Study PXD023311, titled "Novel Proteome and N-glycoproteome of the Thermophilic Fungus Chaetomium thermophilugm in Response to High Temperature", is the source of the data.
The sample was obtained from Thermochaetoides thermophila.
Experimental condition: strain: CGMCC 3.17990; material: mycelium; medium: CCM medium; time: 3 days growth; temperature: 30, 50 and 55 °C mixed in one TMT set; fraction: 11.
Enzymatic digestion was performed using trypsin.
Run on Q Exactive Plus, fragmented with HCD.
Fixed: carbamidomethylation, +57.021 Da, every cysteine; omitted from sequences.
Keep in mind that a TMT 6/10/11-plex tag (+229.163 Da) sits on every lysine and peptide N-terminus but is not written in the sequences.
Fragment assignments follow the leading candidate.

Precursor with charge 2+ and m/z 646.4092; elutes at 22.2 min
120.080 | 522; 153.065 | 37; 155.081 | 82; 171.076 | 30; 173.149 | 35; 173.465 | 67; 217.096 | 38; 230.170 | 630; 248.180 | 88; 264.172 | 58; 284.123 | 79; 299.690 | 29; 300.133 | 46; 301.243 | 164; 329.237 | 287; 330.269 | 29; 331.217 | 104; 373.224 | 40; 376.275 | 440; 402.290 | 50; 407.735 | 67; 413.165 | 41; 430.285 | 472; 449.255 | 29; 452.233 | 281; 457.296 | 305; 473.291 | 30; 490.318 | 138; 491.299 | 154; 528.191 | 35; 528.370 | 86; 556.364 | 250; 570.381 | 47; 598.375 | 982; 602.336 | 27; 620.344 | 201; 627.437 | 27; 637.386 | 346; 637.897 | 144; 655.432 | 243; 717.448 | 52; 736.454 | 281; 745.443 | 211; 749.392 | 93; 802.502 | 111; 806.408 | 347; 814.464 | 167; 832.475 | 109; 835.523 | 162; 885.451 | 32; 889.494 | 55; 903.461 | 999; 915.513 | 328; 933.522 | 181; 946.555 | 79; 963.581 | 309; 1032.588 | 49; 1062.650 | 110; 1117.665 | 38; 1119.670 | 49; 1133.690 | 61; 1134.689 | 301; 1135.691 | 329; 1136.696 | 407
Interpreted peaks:
  376.28 y1 +K
  490.32 y2 +N
  637.39 y3 +F
  736.45 y4 +V
  835.52 y5 +V
  963.58 y6 +Q
  329.24 b1 +V
  457.30 b2 +Q
  556.36 b3 +V
  655.43 b4 +V
  802.50 b5 +F
  473.29 y2-NH3
  946.56 y6-NH3
  301.24 a1
  528.37 a3
  627.44 a4
  637.90 parent-NH3^2
  120.08 immonium F
  230.17 whole tag
Potential peptides: {"VQVVFNK": "confident"}
Theoretical neutral mass: 1290.8066 Da; Precursor error: -2.1 ppm; Explained intensity: 39%; Bonds covered: 6 of 6
Probable second peptide in the scan: TVPAFSTVPGEEDK, 3+, precursor 645.69. Ions: b2 430.29, y2 491.30, b4 598.38, y3 620.34, b5 745.44, y4 749.39, y5 806.41, b6 832.48, y6 903.46, b7 933.52, b8 1032.59